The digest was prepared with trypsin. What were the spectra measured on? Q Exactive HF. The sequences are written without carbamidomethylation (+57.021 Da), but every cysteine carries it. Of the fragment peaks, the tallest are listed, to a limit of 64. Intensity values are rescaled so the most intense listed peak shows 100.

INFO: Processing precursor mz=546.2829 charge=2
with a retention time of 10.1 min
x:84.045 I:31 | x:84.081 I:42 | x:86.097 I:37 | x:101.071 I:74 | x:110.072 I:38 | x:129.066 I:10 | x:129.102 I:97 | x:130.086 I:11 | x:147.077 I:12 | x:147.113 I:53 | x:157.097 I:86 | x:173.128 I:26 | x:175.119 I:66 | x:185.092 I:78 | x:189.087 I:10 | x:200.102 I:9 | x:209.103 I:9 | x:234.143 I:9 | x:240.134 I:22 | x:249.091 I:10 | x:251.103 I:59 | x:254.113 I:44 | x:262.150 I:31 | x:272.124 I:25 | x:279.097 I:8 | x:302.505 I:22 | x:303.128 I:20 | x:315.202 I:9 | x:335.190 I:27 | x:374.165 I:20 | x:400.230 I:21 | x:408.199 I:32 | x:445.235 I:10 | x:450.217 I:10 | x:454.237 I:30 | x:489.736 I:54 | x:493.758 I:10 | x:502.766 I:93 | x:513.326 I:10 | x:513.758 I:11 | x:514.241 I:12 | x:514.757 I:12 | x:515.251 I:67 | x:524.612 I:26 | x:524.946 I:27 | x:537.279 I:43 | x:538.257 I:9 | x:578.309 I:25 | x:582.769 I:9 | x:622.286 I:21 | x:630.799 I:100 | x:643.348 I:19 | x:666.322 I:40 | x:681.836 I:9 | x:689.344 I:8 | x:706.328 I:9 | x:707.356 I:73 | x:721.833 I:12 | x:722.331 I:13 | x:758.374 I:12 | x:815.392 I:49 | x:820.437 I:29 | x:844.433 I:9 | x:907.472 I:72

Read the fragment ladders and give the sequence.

The neutral mass is 1090.551 Da for the 2+ precursor at m/z 546.2829.

y-ion series, C-terminus onward, starting at 19.018 (water plus a proton):
y1 147.113: +128.095 = K
y2 234.143: +87.030 = S
y3 335.190: +101.047 = T
y4 450.217: +115.027 = D
y5 578.309: +128.092 = K
y6 707.356: +129.047 = E
y7 820.437: +113.081 = L/I
y8 907.472: +87.035 = S
Gap from the last y ion to MH+: 184.09 = a gap that fits P + S (order open)

b series, read from the N-terminus, starting from a proton (1.007):
b2 185.092: +184.085 = a gap that fits P + S (order open)
b3 272.124: +87.032 = S
b5 514.241: +242.117 = a gap that fits E + L/I, or N + Q (order open)

Putting the steps together: <184.085>SLEKDTSK. This is not a full sequence. I and L are not distinguished.

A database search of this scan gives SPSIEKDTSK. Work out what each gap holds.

SP weighs 184.085, for the gap of 184.085.
Calculated mass 1090.551 Da; observed 1090.551 Da.

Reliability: 0.99
Interpreted peaks: [(147.113, "y1"), (234.143, "y2"), (335.190, "y3"), (450.217, "y4"), (578.309, "y5"), (707.356, "y6"), (820.437, "y7"), (907.472, "y8"), (454.237, "y8^2"), (502.766, "y9^2"), (185.092, "b2"), (272.124, "b3"), (514.241, "b5"), (129.102, "y1-H2O"), (130.086, "y1-NH3"), (689.344, "y6-H2O"), (445.235, "y8-H2O^2"), (493.758, "y9-H2O^2"), (254.113, "b3-H2O"), (157.097, "a2"), (537.279, "parent-H2O^2"), (84.045, "immonium E-H2O"), (84.081, "immonium K-NH3"), (86.097, "immonium L/I")]